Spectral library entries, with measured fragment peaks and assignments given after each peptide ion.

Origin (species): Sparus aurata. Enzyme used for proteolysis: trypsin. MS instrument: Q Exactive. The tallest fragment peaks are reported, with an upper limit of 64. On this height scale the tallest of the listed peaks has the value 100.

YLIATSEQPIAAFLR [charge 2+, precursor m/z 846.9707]
131.118 23
136.075 66 imm. Y
138.075 14
138.097 20
138.562 15
144.400 18
155.319 17
159.091 23
185.129 17 internal IA
196.550 25
213.087 25
249.159 78 a(2)+
258.108 18 internal EQ
277.118 21
277.154 59 b(2)+
279.970 15
287.626 19
390.236 22 b(3)+
445.867 17
549.306 18
577.345 19 y(5)+
614.471 19
651.774 20
675.704 18
714.022 19
727.152 20
787.482 100 y(7)+
808.490 18
915.539 52 y(8)+
1037.501 20
1044.583 31 y(9)+
1131.612 31 y(10)+
1232.661 38 y(11)+
1255.630 22
1286.704 21
1303.697 69 y(12)+
Chance of being right: 0.99